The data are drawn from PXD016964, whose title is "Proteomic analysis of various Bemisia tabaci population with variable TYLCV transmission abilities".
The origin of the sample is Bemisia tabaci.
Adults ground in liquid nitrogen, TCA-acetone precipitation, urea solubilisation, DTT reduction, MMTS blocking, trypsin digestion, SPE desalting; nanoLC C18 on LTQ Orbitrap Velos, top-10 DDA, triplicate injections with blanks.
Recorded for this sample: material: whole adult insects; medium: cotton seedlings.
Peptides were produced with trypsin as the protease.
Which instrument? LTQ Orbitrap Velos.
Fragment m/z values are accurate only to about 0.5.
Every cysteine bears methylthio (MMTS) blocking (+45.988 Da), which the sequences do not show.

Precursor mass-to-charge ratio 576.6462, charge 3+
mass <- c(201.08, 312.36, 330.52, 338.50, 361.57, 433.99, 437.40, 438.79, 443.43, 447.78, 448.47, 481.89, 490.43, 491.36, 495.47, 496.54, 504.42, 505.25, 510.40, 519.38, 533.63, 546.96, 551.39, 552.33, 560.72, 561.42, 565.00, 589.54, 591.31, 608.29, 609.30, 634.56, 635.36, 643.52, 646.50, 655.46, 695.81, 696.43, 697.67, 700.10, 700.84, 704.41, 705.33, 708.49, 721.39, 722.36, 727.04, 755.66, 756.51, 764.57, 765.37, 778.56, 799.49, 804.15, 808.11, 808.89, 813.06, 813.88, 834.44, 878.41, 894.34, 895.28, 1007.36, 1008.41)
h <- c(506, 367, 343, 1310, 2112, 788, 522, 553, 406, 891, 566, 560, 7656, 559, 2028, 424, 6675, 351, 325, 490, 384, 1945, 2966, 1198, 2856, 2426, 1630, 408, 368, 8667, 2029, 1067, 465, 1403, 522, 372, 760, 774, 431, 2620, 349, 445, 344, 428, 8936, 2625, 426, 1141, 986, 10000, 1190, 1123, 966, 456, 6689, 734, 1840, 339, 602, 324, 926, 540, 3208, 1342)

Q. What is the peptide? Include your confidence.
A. LSELQHWIIGNVYR - 99%

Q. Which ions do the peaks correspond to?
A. 201.08 is b2; 437.40 is y3; 443.43 is b4; 447.78 is b7²⁺; 495.47 is b8-H2O²⁺; 504.42 is b8²⁺; 551.39 is y4; 552.33 is y4 13C; 560.72 is b9²⁺; 589.54 is b10²⁺; 591.31 is y5-NH3; 608.29 is y5; 609.30 is y5 13C; 643.52 is y10²⁺; 646.50 is b11²⁺; 695.81 is b12²⁺; 700.10 is y11²⁺; 704.41 is y6-NH3; 708.49 is b6; 721.39 is y6; 722.36 is y6 13C; 764.57 is y12²⁺; 808.11 is y13²⁺; 834.44 is y7; 894.34 is b7; 895.28 is b7 13C; 1007.36 is b8; 1008.41 is b8 13C

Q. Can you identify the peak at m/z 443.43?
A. For m/z 443.43, the assignment is b4: the first 4 residues (LSEL), charge 1+.

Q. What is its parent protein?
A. OV-16 antigen (BEMITA_LOCUS5394, A0A9P0F1Z0), residues 115 to 128.

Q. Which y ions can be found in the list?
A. y3, y4, y5, y6, y7, y10, y11, y12 and y13.